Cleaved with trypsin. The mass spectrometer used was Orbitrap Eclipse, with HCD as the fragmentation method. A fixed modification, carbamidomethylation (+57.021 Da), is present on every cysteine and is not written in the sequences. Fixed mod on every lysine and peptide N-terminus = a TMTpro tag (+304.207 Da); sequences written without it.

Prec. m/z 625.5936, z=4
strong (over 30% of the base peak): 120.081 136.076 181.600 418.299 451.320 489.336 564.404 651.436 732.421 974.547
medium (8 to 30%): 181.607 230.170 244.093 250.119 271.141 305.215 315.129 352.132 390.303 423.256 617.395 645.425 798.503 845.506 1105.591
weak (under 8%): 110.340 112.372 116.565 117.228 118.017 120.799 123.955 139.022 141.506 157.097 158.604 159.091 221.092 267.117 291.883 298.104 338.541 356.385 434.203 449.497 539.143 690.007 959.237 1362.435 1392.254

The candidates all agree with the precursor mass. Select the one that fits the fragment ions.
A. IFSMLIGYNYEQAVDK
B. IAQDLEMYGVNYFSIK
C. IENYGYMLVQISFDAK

The answer is IAQDLEMYGVNYFSIK, option B.

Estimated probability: 0.99
Assigned peaks: 451.320 (y1) | 564.404 (y2) | 651.436 (y3) | 798.503 (y4) | 418.299 (b1) | 489.336 (b2) | 617.395 (b3) | 732.421 (b4) | 845.506 (b5) | 974.547 (b6) | 1105.591 (b7) | 390.303 (a1) | 157.097 (internal-GV) | 221.092 (internal-YG) | 244.093 (internal-QD) | 271.141 (internal-GVN) | 315.129 (internal-AQD) | 352.132 (internal-MYG) | 434.203 (internal-YGVN) | 120.081 (F immonium) | 136.076 (Y immonium) | 305.215 (intact tag)